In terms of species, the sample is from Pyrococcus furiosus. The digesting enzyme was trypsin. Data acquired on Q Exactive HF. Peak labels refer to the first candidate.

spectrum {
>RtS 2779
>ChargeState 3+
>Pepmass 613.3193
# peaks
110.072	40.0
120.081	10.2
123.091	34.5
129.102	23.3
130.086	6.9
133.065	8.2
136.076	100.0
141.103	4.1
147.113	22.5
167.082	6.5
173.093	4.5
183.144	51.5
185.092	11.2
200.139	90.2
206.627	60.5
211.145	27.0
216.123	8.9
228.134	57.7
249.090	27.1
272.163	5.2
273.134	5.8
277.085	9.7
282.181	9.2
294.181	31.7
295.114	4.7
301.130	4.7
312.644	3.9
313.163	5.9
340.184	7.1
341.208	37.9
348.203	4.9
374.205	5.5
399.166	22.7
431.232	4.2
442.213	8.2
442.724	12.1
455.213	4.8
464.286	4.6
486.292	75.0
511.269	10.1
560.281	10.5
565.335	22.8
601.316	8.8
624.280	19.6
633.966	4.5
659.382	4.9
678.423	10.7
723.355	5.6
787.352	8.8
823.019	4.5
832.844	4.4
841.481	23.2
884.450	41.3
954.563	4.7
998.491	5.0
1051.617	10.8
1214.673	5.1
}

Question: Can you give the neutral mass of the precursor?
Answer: The expression (m/z − 1.00728) × 3 evaluates to 1836.936 Da.

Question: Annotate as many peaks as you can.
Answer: 147.113: y1; 294.181: y2; 464.286: y4; 565.335: y5; 678.423: y6; 841.481: y7; 954.563: y8; 1051.617: y9; 1214.673: y10; 277.085: b2; 624.280: b5; 312.644: b5^2+; 723.355: b12^2+; 129.102: y1-H2O; 130.086: y1-NH3; 560.281: b5-CH4SO; 249.090: a2; 340.184: internal EPL; 348.203: internal PLH; 374.205: internal YPI; 511.269: internal PLHY; 110.072: H immonium; 120.081: F immonium; 136.076: Y immonium

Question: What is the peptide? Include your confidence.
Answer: M[Oxidation]EPLHYPIYLTAVFK
Probability: 90%
Next best: n/a

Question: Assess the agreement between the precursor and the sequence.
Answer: The mass error is -6.7 ppm, as the calculated m/z is 613.3234.

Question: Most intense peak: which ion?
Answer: The ion observed at m/z 136.076 is Y immonium. It represents the immonium ion of tyrosine.

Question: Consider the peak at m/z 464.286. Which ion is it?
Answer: Assignment for m/z 464.286: y4, i.e. the last 4 residues (AVFK), charge 1+.

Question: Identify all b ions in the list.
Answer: b2, b5 and b12.